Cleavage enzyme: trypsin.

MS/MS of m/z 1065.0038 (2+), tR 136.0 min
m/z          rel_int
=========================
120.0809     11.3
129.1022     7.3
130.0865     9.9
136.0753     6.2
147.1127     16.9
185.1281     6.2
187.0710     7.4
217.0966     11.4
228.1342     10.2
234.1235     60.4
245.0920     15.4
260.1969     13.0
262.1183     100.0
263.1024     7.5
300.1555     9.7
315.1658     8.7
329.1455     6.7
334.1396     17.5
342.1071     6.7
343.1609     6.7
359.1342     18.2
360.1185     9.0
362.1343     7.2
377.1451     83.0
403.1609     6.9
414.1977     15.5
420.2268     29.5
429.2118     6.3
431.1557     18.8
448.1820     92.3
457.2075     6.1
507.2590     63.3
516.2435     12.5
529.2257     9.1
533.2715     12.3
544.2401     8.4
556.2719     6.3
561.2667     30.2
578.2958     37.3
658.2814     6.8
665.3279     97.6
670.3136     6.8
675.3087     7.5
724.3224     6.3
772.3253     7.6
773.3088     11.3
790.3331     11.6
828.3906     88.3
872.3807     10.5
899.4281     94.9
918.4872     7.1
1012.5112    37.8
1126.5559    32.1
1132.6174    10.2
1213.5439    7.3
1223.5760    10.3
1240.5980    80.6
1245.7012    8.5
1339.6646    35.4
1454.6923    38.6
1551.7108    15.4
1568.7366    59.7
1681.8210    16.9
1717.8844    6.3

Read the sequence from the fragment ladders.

Since the precursor at m/z 1065.0038 has charge 2+, its neutral mass is 2127.993 Da.

From a start of water plus a proton (19.018), the y ions read from the C-terminal end:
y1 147.1127: +128.0949 = K
y2 260.1969: +113.0842 = L/I
y3 420.2268: +160.0299 = C(+57.02)
y4 507.2590: +87.0322 = S
y5 578.2958: +71.0368 = A
y6 665.3279: +87.0321 = S
y7 828.3906: +163.0627 = Y
y8 899.4281: +71.0375 = A
y9 1012.5112: +113.0831 = L/I
y10 1126.5559: +114.0447 = N
y11 1240.5980: +114.0421 = N
y12 1339.6646: +99.0666 = V
y13 1454.6923: +115.0277 = D
y14 1568.7366: +114.0443 = N
y15 1681.8210: +113.0844 = L/I
MH+ - last y ion: 447.18 = an unread stretch

For the b series, read from the N-terminus and start from a proton (1.007):
b2 262.1183: +261.1110 = maybe F + N; order not shown
b3 377.1451: +115.0268 = D
b4 448.1820: +71.0369 = A
b5 561.2667: +113.0847 = L/I
b6 675.3087: +114.0420 = N
b7 790.3331: +115.0244 = D
b(n) 1551.7108: +761.3777 = an unread stretch

These steps get as far as [261.1110]DALNDVNNLAYSASC(+57.02)LK, leaving the gaps open. Leu and Ile weigh the same, so both are written L.

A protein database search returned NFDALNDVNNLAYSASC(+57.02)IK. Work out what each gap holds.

261.1110: NF, 261.111 by calculation
Total: 2127.990 Da calculated, 2127.993 Da from the precursor.

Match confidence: secure
Ions assigned: 120.0809 [imm. F]; 129.1022 [y1-H2O+]; 130.0865 [y1-NH3+]; 136.0753 [imm. Y]; 147.1127 [y1+]; 185.1281 [AL internal]; 187.0710 [DA internal]; 228.1342 [LN internal]; 234.1235 [a2+]; 245.0920 [b2-NH3+]; 260.1969 [y2+]; 262.1183 [b2+]; 263.1024 [FD internal]; 300.1555 [DAL internal]; 329.1455 [NDV internal]; 334.1396 [FDA internal]; 343.1609 [LND internal]; 359.1342 [b3-H2O+]; 360.1185 [b3-NH3+]; 377.1451 [b3+]; 414.1977 [DALN internal]; 420.2268 [y3+]; 431.1557 [b4-NH3+]; 448.1820 [b4+]; 507.2590 [y4+]; 533.2715 [a5+]; 544.2401 [b5-NH3+]; 561.2667 [b5+]; 578.2958 [y5+]; 658.2814 [b6-NH3+]; 665.3279 [y6+]; 675.3087 [b6+]; 772.3253 [b7-H2O+]; 773.3088 [b7-NH3+]; 790.3331 [b7+]; 828.3906 [y7+]; 872.3807 [b8-NH3+]; 899.4281 [y8+]; 1012.5112 [y9+]; 1126.5559 [y10+]; 1213.5439 [b11-NH3+]; 1223.5760 [y11-NH3+]; 1240.5980 [y11+]; 1339.6646 [y12+]; 1454.6923 [y13+]; 1551.7108 [b14+]; 1568.7366 [y14+]; 1681.8210 [y15+]